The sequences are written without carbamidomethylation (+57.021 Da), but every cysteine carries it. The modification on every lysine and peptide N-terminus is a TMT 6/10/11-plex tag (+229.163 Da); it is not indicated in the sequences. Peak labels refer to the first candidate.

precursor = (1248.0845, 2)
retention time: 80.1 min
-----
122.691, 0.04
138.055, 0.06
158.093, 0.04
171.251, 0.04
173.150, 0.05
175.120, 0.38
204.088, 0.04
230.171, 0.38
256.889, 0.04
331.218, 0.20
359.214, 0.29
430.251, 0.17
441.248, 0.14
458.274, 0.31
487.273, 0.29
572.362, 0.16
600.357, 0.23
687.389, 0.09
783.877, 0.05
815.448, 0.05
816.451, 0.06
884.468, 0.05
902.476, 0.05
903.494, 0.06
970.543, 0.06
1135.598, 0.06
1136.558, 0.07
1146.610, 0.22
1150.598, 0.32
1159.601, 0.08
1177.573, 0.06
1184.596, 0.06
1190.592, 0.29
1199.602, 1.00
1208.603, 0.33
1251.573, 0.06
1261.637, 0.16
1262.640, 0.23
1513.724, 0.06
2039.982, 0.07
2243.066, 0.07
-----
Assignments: 175.120: y1, 458.274: y4, 1146.610: y11, 1261.637: y12, 1513.724: y14, 359.214: b1, 430.251: b2, 487.273: b3, 600.357: b4, 687.389: b5, 815.448: b6, 158.093: y1-NH3, 441.248: y4-NH3, 884.468: b7-H3PO4, 1136.558: b9-H3PO4, 1251.573: b10-H3PO4, 331.218: a1, 572.362: a4, 230.171: cleaved tag, 1262.640: y12 M+1
Rank 1: EAGLSQS[+79.9663]HDDLSNTTATPSVR
Confidence: 99%
PTMs: phosphorylation on S7
Molecular formula: C96[13C]4H165N29[15N]O42P
Theoretical neutral mass: 2494.1540 Da
Bond coverage: 11 of 20
Neutral mass: 2494.154 Da
Order not fixed by the main ion series: H8-D9, L11-T17, P18-V20

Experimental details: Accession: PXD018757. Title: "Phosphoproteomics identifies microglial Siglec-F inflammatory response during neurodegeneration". Sample organism: Mus musculus. Experimental condition: method: TMT labelled, phosphopeptide enrichment, LC-MS/MS. Protein digestion was performed with trypsin. Fragmentation by HCD.